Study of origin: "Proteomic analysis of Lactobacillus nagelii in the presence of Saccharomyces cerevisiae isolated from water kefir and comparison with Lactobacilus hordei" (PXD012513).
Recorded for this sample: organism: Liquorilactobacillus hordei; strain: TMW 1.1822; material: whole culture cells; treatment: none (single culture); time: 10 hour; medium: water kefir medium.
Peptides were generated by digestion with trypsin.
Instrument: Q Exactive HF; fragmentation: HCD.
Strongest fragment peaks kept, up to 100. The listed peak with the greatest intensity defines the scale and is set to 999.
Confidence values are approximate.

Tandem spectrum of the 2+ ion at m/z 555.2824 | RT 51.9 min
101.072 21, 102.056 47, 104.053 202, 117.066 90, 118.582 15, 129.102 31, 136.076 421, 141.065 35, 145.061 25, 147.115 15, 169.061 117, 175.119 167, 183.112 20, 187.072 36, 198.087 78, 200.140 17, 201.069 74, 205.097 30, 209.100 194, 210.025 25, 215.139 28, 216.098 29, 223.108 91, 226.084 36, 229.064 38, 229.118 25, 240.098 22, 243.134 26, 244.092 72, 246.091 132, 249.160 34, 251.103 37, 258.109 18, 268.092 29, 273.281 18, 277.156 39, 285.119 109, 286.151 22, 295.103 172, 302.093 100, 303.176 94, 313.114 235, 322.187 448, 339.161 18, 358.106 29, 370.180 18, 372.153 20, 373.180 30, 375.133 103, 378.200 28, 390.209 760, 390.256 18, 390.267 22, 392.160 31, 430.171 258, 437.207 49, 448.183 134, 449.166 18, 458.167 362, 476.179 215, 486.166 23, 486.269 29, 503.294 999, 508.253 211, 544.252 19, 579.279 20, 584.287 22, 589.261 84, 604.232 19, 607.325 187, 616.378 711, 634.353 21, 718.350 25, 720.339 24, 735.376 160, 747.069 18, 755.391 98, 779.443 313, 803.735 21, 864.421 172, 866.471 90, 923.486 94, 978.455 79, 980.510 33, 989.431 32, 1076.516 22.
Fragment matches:
mz,ion
101.072,imm(Q)
102.056,a1
117.066,GS-28 internal
136.076,imm(Y)
145.061,GS internal
169.061,b2-18
175.119,y1
187.072,b2
216.098,a3
223.108,SY-28 internal
226.084,b3-18
244.092,b3
249.160,YL-28 internal
251.103,SY internal
277.156,YL internal
286.151,y2-17
303.176,y2
313.114,b4-18
373.180,y3-17
390.209,y3
476.179,b5-18
486.269,y4-17
503.294,y4
589.261,b6-18
616.378,y5
779.443,y6
866.471,y7
923.486,y8
980.510,y9
ID: EGGSYLLSQR 99%
Modifications: none
Matched intensity: 54%
Cleavages seen: 9 of 9
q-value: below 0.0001
Measured neutral mass: 1108.550 Da
Residues whose order the peaks leave open: none